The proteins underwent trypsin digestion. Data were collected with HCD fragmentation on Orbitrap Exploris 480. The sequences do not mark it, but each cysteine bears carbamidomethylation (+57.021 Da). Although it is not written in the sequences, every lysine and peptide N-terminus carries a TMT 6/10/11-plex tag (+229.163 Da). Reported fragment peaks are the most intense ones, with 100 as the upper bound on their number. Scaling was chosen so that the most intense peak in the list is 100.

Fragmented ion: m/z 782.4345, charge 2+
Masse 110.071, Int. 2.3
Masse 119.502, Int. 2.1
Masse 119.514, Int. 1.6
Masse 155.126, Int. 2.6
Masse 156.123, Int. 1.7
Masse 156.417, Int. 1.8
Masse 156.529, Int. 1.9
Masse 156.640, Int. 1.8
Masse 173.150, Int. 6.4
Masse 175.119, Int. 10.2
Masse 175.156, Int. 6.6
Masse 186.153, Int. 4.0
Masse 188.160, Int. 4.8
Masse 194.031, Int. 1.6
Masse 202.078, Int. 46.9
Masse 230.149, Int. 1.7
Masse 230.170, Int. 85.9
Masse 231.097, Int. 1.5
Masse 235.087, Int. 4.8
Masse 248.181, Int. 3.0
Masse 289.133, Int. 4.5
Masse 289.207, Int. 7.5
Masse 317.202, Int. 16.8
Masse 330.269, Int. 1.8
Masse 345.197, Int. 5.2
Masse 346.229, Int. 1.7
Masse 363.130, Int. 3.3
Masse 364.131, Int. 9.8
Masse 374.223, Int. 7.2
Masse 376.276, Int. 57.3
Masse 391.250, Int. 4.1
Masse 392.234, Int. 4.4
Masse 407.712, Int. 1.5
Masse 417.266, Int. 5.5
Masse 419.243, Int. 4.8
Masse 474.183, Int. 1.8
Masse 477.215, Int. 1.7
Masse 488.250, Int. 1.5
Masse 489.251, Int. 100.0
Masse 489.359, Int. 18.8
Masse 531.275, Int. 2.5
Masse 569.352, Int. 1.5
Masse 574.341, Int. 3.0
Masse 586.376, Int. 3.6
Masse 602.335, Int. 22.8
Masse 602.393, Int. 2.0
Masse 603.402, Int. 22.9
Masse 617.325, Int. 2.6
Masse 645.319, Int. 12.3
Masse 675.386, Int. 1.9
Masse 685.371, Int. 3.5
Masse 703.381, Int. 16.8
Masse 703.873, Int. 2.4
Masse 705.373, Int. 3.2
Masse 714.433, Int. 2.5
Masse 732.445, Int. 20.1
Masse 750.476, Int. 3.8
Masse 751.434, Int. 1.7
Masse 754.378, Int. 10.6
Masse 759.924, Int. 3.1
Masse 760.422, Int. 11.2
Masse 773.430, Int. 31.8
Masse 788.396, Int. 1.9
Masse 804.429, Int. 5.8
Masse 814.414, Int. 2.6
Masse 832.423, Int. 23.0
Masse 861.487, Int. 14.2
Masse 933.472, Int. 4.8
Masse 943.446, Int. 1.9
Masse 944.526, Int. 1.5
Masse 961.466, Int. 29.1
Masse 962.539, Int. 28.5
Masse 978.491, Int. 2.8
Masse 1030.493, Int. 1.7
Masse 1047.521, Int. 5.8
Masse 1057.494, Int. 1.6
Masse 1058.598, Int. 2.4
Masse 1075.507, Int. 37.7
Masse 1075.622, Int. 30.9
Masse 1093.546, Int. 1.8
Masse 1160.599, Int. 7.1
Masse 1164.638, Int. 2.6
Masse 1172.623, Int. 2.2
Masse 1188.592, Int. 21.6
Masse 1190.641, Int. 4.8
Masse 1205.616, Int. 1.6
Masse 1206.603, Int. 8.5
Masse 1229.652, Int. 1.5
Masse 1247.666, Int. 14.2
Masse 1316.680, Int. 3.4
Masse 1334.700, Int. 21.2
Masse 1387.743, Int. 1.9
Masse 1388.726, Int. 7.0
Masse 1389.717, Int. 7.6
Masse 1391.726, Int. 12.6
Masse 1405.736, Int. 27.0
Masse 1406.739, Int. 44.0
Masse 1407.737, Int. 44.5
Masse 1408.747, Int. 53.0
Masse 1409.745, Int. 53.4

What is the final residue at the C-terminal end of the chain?
K, lysine.

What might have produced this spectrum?
1. SGDITEENIK, 0.99

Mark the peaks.
376.276 is y1, 489.359 is y2, 603.402 is y3, 732.445 is y4, 861.487 is y5, 962.539 is y6, 1075.622 is y7, 1190.641 is y8, 1247.666 is y9, 317.202 is b1, 374.223 is b2, 489.251 is b3, 602.335 is b4, 703.381 is b5, 832.423 is b6, 961.466 is b7, 1075.507 is b8, 1188.592 is b9, 586.376 is y3-NH3, 714.433 is y4-H2O, 944.526 is y6-H2O, 1058.598 is y7-NH3, 1229.652 is y9-H2O, 685.371 is b5-H2O, 814.414 is b6-H2O, 1057.494 is b8-H2O, 289.207 is a1, 346.229 is a2, 574.341 is a4, 675.386 is a5, 804.429 is a6, 933.472 is a7, 1047.521 is a8, 1160.599 is a9, 773.430 is precursor-H2O²⁺, 231.097 is TE internal, 474.183 is TEEN internal, 230.170 is cleaved tag